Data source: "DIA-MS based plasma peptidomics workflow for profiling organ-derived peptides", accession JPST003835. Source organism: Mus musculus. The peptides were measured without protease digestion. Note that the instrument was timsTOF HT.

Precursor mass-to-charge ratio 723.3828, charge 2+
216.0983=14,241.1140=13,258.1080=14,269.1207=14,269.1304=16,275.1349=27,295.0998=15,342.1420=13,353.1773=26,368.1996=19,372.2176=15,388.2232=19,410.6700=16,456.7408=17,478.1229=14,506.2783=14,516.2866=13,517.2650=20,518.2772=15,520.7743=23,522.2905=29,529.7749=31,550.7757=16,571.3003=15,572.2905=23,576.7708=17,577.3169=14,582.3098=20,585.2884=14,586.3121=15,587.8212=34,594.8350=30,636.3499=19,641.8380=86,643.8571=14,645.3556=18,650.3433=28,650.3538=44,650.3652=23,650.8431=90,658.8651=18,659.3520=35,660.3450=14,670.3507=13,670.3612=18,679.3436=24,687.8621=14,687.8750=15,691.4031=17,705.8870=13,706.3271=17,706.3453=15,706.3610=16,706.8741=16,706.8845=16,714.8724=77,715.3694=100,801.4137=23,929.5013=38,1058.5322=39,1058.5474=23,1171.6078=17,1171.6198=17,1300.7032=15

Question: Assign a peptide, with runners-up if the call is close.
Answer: AGSALNRMKELQQ (99%)

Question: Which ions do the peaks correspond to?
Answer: y2 = 275.1349 | y3 = 388.2232 | y4 = 517.2650 | y5 = 645.3556 | y11++ = 659.3520 | y12++ = 687.8621 | b3 = 216.0983 | b7 = 670.3612 | b8 = 801.4137 | b9 = 929.5013 | b10 = 1058.5474 | b10++ = 529.7749 | b11 = 1171.6198 | b11++ = 586.3121 | b12++ = 650.3433 | y2-NH3 = 258.1080 | y9-H2O++ = 571.3003 | y11-NH3++ = 650.8431 | y12-NH3++ = 679.3436 | b4-H2O = 269.1207 | b9-NH3++ = 456.7408 | b10-H2O++ = 520.7743 | b11-H2O++ = 577.3169 | b12-NH3++ = 641.8380 | precursor-NH3++ = 714.8724 | precursor-NH3++ isotope = 715.3694

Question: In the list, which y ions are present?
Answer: y2, y3, y4, y5, y11 and y12.

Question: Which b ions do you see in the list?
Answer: b3, b7, b8, b9, b10, b11 and b12.

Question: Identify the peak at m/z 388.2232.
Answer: m/z 388.2232 is y3: the last 3 residues (LQQ), charge 1+.

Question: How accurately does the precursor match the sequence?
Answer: theoretical_mz=723.3801; error=+3.7 ppm.